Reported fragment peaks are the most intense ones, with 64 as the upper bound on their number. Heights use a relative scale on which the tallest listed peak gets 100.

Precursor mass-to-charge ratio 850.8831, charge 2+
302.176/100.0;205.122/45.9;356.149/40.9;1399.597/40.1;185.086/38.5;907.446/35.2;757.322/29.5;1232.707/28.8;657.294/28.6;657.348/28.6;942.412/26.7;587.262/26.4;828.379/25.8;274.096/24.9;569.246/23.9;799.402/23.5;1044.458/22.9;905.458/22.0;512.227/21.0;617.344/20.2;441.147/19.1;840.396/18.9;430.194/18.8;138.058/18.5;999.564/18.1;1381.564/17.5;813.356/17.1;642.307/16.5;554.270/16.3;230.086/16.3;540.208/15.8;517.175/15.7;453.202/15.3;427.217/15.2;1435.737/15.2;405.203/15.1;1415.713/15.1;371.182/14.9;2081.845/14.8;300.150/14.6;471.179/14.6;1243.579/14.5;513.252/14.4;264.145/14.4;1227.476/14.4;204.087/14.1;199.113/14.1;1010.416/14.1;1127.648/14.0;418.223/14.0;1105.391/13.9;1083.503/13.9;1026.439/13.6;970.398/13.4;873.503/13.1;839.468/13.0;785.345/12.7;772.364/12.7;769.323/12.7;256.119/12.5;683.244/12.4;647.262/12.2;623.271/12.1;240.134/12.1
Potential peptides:
1. VNDEPTTATDPEEPSV | fairly high, 90%
Modifications: none
Precursor mass error: +5.4 ppm
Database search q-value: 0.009
Source protein: NEDD4-like E3 ubiquitin-protein ligase WWP2 (WWP2, O00308)
Location: 235-250
Taxon: Homo sapiens
Observed mass: 1699.752 Da
Ions assigned:
y3 302.176
y2 205.122
internal-PEE 356.149
b13 1399.597
b7 757.322
y6 657.294
b8 828.379
b10 1044.458
b4-NH3 441.147
b13-H2O 1381.564
internal-PEEP 453.202
internal-DPEE 471.179
y12 1243.579
b10-H2O 1026.439
y7 772.364

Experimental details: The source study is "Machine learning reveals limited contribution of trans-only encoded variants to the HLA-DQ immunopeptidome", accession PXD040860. Source organism: Homo sapiens. Conditions of this sample: run type: fraction series; strain: IHW09060; material: HLA-homozygous B lymphoblastoid cells; medium: RPMI with 15% fetal bovine serum and sodium pyruvate; extract: HLA-DQ-bound peptides (SPVL3 antibody affinity eluate); fraction: RP-HPLC fraction 17. Data were acquired on peptides that had not been treated with a protease. The instrument was TripleTOF 5600.